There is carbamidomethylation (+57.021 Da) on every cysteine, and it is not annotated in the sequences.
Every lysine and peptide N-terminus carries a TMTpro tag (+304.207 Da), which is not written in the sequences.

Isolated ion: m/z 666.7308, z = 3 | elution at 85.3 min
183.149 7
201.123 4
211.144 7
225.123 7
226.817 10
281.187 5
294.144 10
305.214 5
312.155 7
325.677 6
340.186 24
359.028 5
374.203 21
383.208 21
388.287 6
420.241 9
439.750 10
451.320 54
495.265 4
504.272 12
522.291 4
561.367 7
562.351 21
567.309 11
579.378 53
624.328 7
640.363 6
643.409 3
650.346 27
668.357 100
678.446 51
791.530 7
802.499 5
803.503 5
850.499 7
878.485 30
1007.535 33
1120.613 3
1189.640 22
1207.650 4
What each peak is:
451.320: y1
579.378: y2
678.446: y3
791.530: y4
420.241: b1
567.309: b2
668.357: b3
878.485: b5
1007.535: b6
1120.613: b7
1207.650: b8
561.367: y2-H2O
562.351: y2-NH3
650.346: b3-H2O
1189.640: b8-H2O
640.363: a3
850.499: a5
183.149: int. PI-CO
201.123: int. LS
211.144: int. PI
340.186: int. PIE
305.214: tag ion
Top hit: DFTPIELSIVQK
P(correct): 99%
PTMs: only the fixed ones
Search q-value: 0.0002
Source protein: Flagellar motor switch protein FliM (fliM, Q6MI46)
Location: 153-164
Species: Bdellovibrio bacteriovorus
Residues the ladder does not order: P4-I5

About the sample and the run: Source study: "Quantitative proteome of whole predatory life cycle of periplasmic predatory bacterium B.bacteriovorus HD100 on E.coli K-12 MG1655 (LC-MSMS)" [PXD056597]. In terms of species, the sample is from Bdellovibrio bacteriovorus HD100. Sample conditions: strain: HD100 and K-12 MG1655; material: cell pellet; genotype: wild type; medium: Ca/HEPES buffer. Enzyme used for proteolysis: trypsin. Analysis was carried out on Orbitrap Fusion Lumos.